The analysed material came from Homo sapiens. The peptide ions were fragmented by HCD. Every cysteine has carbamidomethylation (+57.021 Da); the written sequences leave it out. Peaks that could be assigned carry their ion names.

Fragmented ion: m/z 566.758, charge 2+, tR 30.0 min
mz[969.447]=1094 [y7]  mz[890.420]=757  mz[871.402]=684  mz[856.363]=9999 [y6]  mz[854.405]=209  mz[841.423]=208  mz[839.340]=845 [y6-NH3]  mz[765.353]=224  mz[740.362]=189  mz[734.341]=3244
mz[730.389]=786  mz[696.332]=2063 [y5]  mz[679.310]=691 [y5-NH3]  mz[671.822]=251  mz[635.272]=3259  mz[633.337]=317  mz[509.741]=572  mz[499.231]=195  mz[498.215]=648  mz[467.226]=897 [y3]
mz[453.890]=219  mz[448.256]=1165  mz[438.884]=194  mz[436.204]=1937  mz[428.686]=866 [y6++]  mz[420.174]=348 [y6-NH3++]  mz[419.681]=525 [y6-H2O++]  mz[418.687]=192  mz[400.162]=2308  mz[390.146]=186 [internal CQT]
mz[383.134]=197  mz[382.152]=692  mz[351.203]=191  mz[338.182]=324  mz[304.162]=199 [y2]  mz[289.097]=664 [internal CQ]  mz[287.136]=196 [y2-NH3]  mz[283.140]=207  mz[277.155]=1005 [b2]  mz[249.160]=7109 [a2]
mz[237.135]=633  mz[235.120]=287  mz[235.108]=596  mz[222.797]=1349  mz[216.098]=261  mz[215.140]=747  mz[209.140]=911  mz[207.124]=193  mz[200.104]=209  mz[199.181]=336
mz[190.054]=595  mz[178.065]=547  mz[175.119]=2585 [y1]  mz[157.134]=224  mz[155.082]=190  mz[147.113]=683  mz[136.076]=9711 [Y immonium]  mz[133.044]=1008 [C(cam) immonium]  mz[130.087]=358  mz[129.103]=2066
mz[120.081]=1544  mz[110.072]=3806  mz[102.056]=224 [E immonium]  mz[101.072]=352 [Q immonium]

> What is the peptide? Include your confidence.
YICQTYER (confidence 99%)

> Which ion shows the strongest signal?
m/z 856.363, ion y6, the last 6 residues (CQTYER), charge 1+.

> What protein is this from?
CCR4-NOT transcription complex subunit 9 (CNOT9, Q92600), residues 198 to 205.